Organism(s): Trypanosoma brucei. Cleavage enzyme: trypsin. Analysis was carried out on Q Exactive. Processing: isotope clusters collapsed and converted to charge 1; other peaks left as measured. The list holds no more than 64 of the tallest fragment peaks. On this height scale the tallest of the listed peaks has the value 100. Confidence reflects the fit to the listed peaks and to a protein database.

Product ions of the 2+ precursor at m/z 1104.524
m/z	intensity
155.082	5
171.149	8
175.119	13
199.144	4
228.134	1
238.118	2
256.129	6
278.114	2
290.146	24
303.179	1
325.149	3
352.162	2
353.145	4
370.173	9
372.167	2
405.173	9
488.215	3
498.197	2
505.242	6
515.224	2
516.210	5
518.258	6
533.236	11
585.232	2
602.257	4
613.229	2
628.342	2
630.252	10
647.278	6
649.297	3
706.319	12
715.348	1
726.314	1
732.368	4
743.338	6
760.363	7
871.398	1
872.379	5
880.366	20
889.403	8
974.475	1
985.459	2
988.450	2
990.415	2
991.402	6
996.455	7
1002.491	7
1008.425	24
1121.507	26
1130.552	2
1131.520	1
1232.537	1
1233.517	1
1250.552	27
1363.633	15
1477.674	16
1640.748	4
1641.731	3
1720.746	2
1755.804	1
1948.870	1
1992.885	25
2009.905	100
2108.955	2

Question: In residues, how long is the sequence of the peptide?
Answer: 19 residues long.

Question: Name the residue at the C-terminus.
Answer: R = arginine.

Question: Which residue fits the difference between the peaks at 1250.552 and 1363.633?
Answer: The distance between the peaks is 113.081, which fits the residue mass of leucine or isoleucine (L/I), 113.084.

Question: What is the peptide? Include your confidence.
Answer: VVPGTNYNLEIQC[Propionamide]GMIDDR
Probability: 90%
Also possible: none

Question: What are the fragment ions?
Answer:
| m/z | ion |
|---|---|
| 175.119 | y1 |
| 290.146 | y2 |
| 405.173 | y3 |
| 518.258 | y4 |
| 649.297 | y5 |
| 706.319 | y6 |
| 880.366 | y7 |
| 1008.425 | y8 |
| 1121.507 | y9 |
| 1250.552 | y10 |
| 1363.633 | y11 |
| 1477.674 | y12 |
| 1640.748 | y13 |
| 2009.905 | y17 |
| 199.144 | b2 |
| 990.415 | y8-H2O |
| 991.402 | y8-NH3 |
| 1232.537 | y10-H2O |
| 1233.517 | y10-NH3 |
| 1992.885 | y17-NH3 |
| 996.455 | y17-H2O(2+) |
| 171.149 | a2 |
| 155.082 | PG internal |
| 228.134 | NL internal |
| 238.118 | PGT-H2O internal |
| 256.129 | PGT internal |
| 278.114 | NY internal |
| 370.173 | PGTN internal |
| 505.242 | NYNL internal |
| 533.236 | PGTNY internal |
| 647.278 | PGTNYN internal |